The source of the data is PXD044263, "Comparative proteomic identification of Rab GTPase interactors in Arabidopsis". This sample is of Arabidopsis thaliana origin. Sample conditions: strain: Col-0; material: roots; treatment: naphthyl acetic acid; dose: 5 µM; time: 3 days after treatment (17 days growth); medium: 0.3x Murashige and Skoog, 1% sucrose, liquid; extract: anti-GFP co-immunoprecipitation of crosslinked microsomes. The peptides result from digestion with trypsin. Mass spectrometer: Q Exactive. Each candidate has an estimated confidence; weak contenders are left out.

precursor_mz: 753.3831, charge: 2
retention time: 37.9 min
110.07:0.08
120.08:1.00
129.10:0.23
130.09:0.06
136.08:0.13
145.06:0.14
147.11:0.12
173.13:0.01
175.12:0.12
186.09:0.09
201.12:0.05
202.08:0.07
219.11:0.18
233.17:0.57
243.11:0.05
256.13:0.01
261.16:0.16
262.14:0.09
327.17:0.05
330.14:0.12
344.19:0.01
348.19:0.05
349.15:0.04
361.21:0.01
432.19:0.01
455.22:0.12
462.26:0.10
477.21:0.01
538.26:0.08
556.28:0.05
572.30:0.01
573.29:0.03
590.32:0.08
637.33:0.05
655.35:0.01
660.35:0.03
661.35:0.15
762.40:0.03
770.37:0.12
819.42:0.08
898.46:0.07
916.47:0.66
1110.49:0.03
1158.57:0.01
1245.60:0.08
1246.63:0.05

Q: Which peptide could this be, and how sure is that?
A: FLSGGQPGTAQTVDK 99%

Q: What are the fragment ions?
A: imm(F) 120.08, y1-18 129.10, y1-17 130.09, int. SG 145.06, y1 147.11, int. LS-28 173.13, int. GQ 186.09, int. LS 201.12, int. SGG 202.08, a2 233.17, int. GGQ 243.11, int. PGT 256.13, b2 261.16, y2 262.14, int. PGTA 327.17, int. SGGQ 330.14, b3 348.19, y3 361.21, int. PGTAQ 455.22, y4 462.26, int. PGTAQT 556.28, y5-17 573.29, y5 590.32, y6 661.35, y7 762.40, y8 819.42, y9-18 898.46, y9 916.47, y12 1158.57, y13 1245.60

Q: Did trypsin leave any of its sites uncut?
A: None present.

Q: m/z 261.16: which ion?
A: The peak at m/z 261.16 is the ion b2, which here means the first 2 residues (FL), charge 1+.

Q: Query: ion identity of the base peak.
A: The ion observed at m/z 120.08 is imm(F). It represents the immonium ion of phenylalanine.